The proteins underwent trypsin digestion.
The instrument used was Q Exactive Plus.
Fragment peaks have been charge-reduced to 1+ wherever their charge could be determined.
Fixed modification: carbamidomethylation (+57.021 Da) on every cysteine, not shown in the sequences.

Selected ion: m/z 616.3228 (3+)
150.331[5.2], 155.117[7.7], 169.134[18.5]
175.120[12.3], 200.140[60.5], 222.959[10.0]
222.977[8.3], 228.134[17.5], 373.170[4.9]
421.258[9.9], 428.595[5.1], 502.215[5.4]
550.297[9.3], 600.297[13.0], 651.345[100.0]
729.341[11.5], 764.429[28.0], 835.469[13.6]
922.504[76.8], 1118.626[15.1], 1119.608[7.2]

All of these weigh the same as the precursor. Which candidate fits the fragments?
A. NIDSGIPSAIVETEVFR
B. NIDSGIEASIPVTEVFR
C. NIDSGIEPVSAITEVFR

NIDSGIEPVSAITEVFR, choice C.

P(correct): 99%
Identified fragments: y(1) at 175.120, a(2) at 200.140, b(2) at 228.134, internal IDSG at 373.170, y(3) at 421.258, y(4) at 550.297, b(6) at 600.297, y(5) at 651.345, b(7) at 729.341, y(6) at 764.429, y(7) at 835.469, y(8) at 922.504, y(10) at 1118.626